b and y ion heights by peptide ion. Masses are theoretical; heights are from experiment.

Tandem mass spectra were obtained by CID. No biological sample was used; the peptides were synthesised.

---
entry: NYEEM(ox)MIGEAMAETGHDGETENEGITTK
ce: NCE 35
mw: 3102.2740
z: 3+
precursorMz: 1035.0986
peakList:
- [349.208, 2, "y3"]
- [407.156, 3, "b3"]
- [462.292, 2, "y4"]
- [519.314, 8, "y5"]
- [536.199, 8, "b4"]
- [648.356, 4, "y6"]
- [683.234, 1, "b5"]
- [744.334, 3, "y14++"]
- [762.399, 5, "y7"]
- [794.858, 10, "y15++"]
- [814.275, 12, "b6"]
- [859.379, 8, "y16++"]
- [891.442, 2, "y8"]
- [894.898, 6, "y17++"]
- [927.359, 19, "b7"]
- [963.371, 21, "b17++"]
- [984.380, 4, "b8"]
- [991.882, 13, "b18++"]
- [992.490, 9, "y9"]
- [995.937, 32, "y19++"]
- [1056.403, 4, "b19++"]
- [1060.458, 20, "y20++"]
- [1088.969, 100, "y21++"]
- [1113.423, 4, "b9"]
- [1121.532, 1, "y10"]
- [1145.511, 28, "y22++"]
- [1171.448, 4, "b21++"]
- [1178.554, 2, "y11"]
- [1184.460, 3, "b10"]
- [1284.549, 29, "y24++"]
- [1292.991, 1, "b23++"]
- [1315.500, 3, "b11"]
- [1321.502, 2, "b24++"]
- [1349.070, 25, "y25++"]
- [1378.044, 5, "b25++"]
- [1428.568, 1, "b26++"]
- [1487.661, 1, "y14"]
- [1495.123, 1, "y27++"]
- [1515.580, 2, "b13"]
- [1588.708, 2, "y15"]
- [1616.628, 2, "b14"]

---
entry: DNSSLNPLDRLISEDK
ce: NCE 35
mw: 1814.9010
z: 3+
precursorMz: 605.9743
peakList:
- [196.095, 1, "y3++"]
- [230.077, 10, "b2"]
- [262.140, 3, "y2"]
- [296.153, 1, "y5++"]
- [317.109, 3, "b3"]
- [391.182, 1, "y3"]
- [404.141, 1, "b4"]
- [430.745, 1, "y7++"]
- [478.214, 7, "y4"]
- [488.259, 3, "y8++"]
- [556.770, 2, "b10++"]
- [591.298, 6, "y5"]
- [593.327, 15, "y10++"]
- [613.312, 1, "b11++"]
- [631.268, 2, "b6"]
- [650.349, 32, "y11++"]
- [669.854, 1, "b12++"]
- [704.383, 2, "y6"]
- [706.891, 48, "y12++"]
- [713.370, 1, "b13++"]
- [728.321, 1, "b7"]
- [750.407, 59, "y13++"]
- [777.892, 2, "b14++"]
- [793.923, 100, "y14++"]
- [835.405, 2, "b15++"]
- [860.484, 1, "y7"]
- [956.432, 1, "b9"]
- [975.511, 1, "y8"]
- [1088.595, 1, "y9"]
- [1112.533, 1, "b10"]
- [1225.617, 1, "b11"]
- [1299.690, 1, "y11"]

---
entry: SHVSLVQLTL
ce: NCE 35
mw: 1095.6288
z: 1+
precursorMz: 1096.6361
peakList:
- [324.167, 2, "b3"]
- [346.234, 1, "y3"]
- [411.199, 1, "b4"]
- [474.292, 1, "y4"]
- [524.283, 11, "b5"]
- [573.361, 1, "y5"]
- [623.351, 32, "b6"]
- [686.445, 1, "y6"]
- [751.410, 28, "b7"]
- [773.477, 2, "y7"]
- [864.494, 100, "b8"]
- [872.545, 1, "y8"]
- [965.541, 74, "b9"]
- [1009.604, 1, "y9"]

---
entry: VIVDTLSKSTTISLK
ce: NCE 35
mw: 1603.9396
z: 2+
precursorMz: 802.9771
peakList:
- [260.197, 6, "y2"]
- [312.228, 7, "b3"]
- [347.229, 29, "y3"]
- [375.224, 18, "y7++"]
- [427.255, 10, "b4"]
- [439.271, 5, "y8++"]
- [460.313, 14, "y4"]
- [472.277, 7, "b9++"]
- [482.787, 9, "y9++"]
- [528.303, 21, "b5"]
- [539.329, 7, "y10++"]
- [561.361, 12, "y5"]
- [573.324, 10, "b11++"]
- [589.853, 35, "y11++"]
- [629.866, 26, "b12++"]
- [641.387, 24, "b6"]
- [647.367, 50, "y12++"]
- [662.408, 18, "y6"]
- [673.382, 19, "b13++"]
- [696.901, 66, "y13++"]
- [728.419, 37, "b7"]
- [749.440, 100, "y7"]
- [753.443, 18, "y14++"]
- [856.514, 10, "b8"]
- [877.535, 34, "y8"]
- [943.546, 16, "b9"]
- [964.567, 98, "y9"]
- [1044.594, 10, "b10"]
- [1077.651, 28, "y10"]
- [1145.641, 8, "b11"]
- [1178.699, 28, "y11"]
- [1258.725, 16, "b12"]
- [1293.726, 35, "y12"]
- [1345.757, 11, "b13"]
- [1392.794, 16, "y13"]
- [1458.841, 9, "b14"]
- [1505.879, 1, "y14"]

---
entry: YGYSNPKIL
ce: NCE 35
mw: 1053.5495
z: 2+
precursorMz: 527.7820
peakList:
- [221.092, 14, "b2"]
- [245.186, 20, "y2"]
- [336.208, 5, "y6++"]
- [373.281, 6, "y3"]
- [384.155, 16, "b3"]
- [405.693, 10, "b7++"]
- [417.740, 15, "y7++"]
- [446.250, 4, "y8++"]
- [462.235, 100, "b8++"]
- [470.334, 65, "y4"]
- [471.187, 64, "b4"]
- [584.377, 20, "y5"]
- [585.230, 26, "b5"]
- [671.409, 53, "y6"]
- [682.283, 3, "b6"]
- [810.378, 53, "b7"]
- [834.472, 30, "y7"]
- [891.493, 16, "y8"]
- [923.462, 59, "b8"]